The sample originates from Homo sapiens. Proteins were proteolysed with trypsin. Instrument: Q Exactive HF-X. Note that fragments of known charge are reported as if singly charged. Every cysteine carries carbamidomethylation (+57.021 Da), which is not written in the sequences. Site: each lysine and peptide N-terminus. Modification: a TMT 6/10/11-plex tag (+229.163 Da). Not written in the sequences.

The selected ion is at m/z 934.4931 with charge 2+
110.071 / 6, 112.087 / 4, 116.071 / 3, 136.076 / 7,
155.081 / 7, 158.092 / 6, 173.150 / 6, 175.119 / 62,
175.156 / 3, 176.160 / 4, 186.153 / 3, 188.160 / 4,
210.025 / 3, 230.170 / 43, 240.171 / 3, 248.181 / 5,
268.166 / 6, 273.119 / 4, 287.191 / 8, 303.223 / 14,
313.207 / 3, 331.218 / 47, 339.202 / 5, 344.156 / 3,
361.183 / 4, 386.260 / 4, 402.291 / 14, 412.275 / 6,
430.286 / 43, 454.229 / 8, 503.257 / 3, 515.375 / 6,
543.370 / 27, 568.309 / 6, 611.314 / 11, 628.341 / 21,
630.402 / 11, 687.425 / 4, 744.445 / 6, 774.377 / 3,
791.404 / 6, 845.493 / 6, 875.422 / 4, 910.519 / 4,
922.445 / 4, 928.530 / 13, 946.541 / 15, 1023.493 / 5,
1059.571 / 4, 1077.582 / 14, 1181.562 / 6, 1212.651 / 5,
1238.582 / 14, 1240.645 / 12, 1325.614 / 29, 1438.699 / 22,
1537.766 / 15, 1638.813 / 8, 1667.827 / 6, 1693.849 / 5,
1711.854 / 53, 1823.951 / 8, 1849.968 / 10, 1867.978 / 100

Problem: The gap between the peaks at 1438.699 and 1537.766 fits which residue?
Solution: Observed 99.067, residue mass 99.068, matched to valine (V).

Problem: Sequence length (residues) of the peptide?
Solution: 16 residues.

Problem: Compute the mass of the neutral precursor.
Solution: 1866.972 Da, obtained as 2 × (m/z − 1.00728).

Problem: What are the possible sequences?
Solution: TVLSGGTTMYPGIADR
Est. probability: 99%

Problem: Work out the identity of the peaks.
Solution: 112.087 is Imm-R-NH3 | 136.076 is Imm-Y | 155.081 is internal-PG | 158.092 is y1-NH3 | 175.119 is y1 | 230.170 is cleaved tag | 268.166 is internal-PGI | 273.119 is y2-NH3 | 303.223 is a1 | 331.218 is b1 | 339.202 is internal-PGIA | 344.156 is y3-NH3 | 361.183 is y3 | 402.291 is a2 | 412.275 is b2-H2O | 430.286 is b2 | 454.229 is internal-PGIAD | 515.375 is a3 | 543.370 is b3 | 611.314 is y6-NH3 | 628.341 is y6 | 630.402 is b4 | 687.425 is b5 | 744.445 is b6 | 774.377 is y7-NH3 | 791.404 is y7 | 845.493 is b7 | 922.445 is y8 | 928.530 is b8-H2O | 946.541 is b8 | 1023.493 is y9 | 1059.571 is b9-H2O | 1077.582 is b9 | 1181.562 is y11 | 1212.651 is a10 | 1238.582 is y12 | 1240.645 is b10 | 1325.614 is y13 | 1438.699 is y14 | 1537.766 is y15 | 1867.978 is parent

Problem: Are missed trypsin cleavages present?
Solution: There are none.

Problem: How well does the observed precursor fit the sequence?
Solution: Taking 934.4929 as the calculated m/z, the error equals +0.2 ppm.